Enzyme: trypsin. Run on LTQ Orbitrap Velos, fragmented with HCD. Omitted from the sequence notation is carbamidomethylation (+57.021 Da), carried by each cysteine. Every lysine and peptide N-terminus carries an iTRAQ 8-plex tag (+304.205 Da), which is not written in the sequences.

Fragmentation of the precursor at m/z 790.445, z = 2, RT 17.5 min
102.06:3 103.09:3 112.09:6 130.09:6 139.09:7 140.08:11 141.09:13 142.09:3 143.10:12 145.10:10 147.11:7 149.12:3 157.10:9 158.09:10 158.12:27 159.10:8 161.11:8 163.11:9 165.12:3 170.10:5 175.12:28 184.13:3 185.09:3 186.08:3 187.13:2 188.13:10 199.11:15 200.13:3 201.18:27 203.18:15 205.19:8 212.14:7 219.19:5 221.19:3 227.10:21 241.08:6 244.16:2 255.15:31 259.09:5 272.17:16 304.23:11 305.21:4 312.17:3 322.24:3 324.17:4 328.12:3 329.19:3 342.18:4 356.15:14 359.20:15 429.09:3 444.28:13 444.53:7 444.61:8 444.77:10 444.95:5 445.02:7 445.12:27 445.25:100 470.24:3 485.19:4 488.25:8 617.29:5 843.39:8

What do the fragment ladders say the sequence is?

A neutral mass of 1578.875 Da follows from the precursor at m/z 790.445 with charge 2+.

In the y series, reading runs from the C-terminus and begins at water plus a proton (19.018):
y1 175.12: +156.10 = R
y2 272.17: +97.05 = P
y3 359.20: +87.03 = S
y4 488.25: +129.05 = E
y5 617.29: +129.04 = E
y7 843.39: +226.10 = a gap that may be E + P (this step gives no order)
Final y -> MH+: 736.49 = K(+304.21) with the terminal +304.21

Result: K[gap 226.10]EESPR, incomplete where a mass is shown.

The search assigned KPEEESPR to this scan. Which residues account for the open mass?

- PE: calculated 226.095, observed 226.10
Its calculated mass is 1578.883 Da, and the precursor gives 1578.875.

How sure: 99%
Ion assignments: 255.15 -> y2-NH3, 175.12 -> y1, 272.17 -> y2, 359.20 -> y3, 158.09 -> y1-NH3, 843.39 -> y7, 488.25 -> y4, 112.09 -> Imm-R-NH3, 617.29 -> y5, 305.21 -> tag ion, 342.18 -> y3-NH3, 102.06 -> Imm-E, 470.24 -> y4-H2O